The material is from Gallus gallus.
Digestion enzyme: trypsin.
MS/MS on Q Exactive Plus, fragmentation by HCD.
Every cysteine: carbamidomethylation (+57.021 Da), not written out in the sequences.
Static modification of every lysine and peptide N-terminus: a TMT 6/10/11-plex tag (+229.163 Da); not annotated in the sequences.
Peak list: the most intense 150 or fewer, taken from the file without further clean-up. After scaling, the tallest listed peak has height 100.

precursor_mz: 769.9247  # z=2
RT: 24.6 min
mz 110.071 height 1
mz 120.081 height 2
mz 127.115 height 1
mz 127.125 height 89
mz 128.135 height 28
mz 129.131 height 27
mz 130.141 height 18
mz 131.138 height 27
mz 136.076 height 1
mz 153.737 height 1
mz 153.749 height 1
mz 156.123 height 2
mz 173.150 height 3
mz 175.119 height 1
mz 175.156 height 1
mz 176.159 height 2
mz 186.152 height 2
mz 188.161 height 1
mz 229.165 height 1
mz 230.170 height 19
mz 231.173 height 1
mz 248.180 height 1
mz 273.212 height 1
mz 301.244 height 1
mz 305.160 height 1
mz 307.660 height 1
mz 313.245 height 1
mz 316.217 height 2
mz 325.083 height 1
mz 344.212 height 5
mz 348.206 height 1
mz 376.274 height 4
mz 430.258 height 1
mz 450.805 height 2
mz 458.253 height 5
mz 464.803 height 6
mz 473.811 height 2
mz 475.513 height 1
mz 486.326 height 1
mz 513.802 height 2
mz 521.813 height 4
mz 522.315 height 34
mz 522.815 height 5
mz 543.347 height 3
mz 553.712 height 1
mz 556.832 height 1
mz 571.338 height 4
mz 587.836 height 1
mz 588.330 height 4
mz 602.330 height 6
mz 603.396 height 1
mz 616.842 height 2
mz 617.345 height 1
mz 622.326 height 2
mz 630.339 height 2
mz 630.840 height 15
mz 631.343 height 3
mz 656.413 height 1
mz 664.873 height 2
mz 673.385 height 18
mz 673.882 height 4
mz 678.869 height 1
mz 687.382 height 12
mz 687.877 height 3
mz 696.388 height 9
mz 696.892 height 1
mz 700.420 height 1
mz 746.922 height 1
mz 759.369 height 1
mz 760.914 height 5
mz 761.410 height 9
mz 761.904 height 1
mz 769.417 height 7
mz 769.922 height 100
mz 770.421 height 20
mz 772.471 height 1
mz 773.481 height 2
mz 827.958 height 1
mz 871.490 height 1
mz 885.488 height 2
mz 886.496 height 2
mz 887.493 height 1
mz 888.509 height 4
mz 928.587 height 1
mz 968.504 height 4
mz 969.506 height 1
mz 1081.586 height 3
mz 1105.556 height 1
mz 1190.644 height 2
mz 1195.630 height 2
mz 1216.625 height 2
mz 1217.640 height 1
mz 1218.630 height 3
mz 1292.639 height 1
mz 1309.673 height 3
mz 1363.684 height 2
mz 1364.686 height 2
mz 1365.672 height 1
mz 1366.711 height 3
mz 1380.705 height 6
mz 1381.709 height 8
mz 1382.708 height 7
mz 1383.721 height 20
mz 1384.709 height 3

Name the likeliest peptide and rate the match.
NNLKDCGLF (0.99)

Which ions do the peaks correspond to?
120.08 Imm-F | 127.13 reporter | 128.14 reporter | 129.13 reporter | 130.14 reporter | 131.14 reporter | 230.17 intact tag | 231.17 intact tag M+1 | 316.22 a1 | 344.21 b1 | 430.26 a2 | 458.25 b2 | 464.80 b4++ | 513.80 b5-NH3++ | 522.32 b5++ | 522.82 b5++ M+1 | 543.35 a3 | 571.34 b3 | 602.33 b6++ | 622.33 b7-NH3++ | 630.84 b7++ | 631.34 b7++ M+1 | 678.87 b8-NH3++ | 687.38 b8++ | 687.88 b8++ M+1 | 700.42 internal NLKD | 760.91 precursor-H2O++ | 761.41 precursor-NH3++ | 761.90 precursor-NH3++ M+1 | 769.92 precursor++ | 770.42 precursor++ M+1 | 928.59 b4 | 968.50 y6 | 969.51 y6 M+1 | 1081.59 y7 | 1195.63 y8

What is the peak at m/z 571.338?
The annotation at m/z 571.338 is b3, which stands for the first 3 residues (NNL), charge 1+.

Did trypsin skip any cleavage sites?
The peptide has 1, after K4.

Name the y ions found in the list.
y6, y7 and y8.

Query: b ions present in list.
b1, b2, b3, b4, b5, b6, b7 and b8.